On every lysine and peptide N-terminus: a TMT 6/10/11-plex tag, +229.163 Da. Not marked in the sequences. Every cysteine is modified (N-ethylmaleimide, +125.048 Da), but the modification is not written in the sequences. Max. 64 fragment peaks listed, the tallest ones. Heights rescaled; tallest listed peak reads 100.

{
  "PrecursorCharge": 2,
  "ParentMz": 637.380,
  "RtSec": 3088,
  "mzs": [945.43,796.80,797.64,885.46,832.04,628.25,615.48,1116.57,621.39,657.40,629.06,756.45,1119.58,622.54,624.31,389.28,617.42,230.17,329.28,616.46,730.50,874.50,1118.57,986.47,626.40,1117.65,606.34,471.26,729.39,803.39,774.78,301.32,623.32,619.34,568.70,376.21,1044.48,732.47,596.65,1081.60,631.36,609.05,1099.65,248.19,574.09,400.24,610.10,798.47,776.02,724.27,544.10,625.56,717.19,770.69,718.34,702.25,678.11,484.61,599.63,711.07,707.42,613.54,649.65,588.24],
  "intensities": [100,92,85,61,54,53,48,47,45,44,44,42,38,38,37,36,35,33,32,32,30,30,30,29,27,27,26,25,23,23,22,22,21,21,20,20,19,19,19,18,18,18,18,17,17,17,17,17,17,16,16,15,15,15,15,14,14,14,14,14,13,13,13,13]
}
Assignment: VAAWVETLR
Certainty: very strong
Theoretical neutral mass: 1272.7393 Da | Matched intensity: 32% | Cleavages seen: 8 of 8 | Protein's organism: Mus musculus | Measured neutral mass: 1272.745 Da
Fragment matches:
* 389.28 = y(3)
* 617.42 = y(5)
* 803.39 = y(6)
* 874.50 = y(7)
* 945.43 = y(8)
* 329.28 = b(1)
* 400.24 = b(2)
* 471.26 = b(3)
* 657.40 = b(4)
* 756.45 = b(5)
* 885.46 = b(6)
* 986.47 = b(7)
* 1099.65 = b(8)
* 1081.60 = b(8)-18
* 301.32 = a(1)
* 628.25 = parent-18^2+

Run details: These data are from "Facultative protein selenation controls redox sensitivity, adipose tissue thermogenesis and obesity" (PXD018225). The sample originates from Mus musculus. Peptides were generated by digestion with trypsin. MS2 spectra: CID, acquired on LTQ Orbitrap Velos. Low-resolution MS/MS; allow 0.5 m/z on fragment masses.